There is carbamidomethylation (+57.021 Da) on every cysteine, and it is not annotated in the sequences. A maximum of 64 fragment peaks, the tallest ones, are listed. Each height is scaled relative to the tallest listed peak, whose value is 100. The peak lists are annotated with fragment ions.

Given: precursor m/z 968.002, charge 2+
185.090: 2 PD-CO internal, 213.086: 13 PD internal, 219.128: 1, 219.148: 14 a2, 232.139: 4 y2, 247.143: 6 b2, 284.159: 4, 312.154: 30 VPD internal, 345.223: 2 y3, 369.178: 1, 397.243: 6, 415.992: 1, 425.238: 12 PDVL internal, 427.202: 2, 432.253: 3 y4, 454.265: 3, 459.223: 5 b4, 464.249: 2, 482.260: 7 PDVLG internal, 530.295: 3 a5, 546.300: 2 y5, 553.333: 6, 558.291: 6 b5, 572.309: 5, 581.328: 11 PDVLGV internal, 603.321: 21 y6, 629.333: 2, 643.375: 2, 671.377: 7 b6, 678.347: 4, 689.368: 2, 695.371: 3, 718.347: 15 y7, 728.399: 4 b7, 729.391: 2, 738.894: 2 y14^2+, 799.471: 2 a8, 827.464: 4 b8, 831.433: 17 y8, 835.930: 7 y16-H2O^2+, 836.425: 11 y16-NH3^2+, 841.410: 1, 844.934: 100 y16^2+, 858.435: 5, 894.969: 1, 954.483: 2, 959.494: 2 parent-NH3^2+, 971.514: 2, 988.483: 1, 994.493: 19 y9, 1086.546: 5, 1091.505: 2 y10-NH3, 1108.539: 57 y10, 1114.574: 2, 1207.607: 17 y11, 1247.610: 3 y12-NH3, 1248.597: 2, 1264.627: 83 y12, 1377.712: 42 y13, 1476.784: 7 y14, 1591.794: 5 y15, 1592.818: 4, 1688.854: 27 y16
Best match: FVPDVLGVNYLDGNSLGR 0.99
Calculated monoisotopic mass: 1933.9898 Da; Share of listed intensity explained: 89%; Bonds covered: 15 of 17; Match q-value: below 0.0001; Species: Ferrimicrobium acidiphilum; Observed mass: 1933.989 Da; Residues whose order the peaks leave open: F1-V2, G17-R18

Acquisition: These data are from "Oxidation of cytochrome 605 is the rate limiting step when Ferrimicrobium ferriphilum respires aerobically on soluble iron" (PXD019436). Sample origin: Ferrimicrobium acidiphilum DSM 19497. Sample conditions: strain: DSM 19497; material: cells. The digest was prepared with trypsin. Mass spectrometer: Orbitrap Fusion. Fragmentation method: HCD.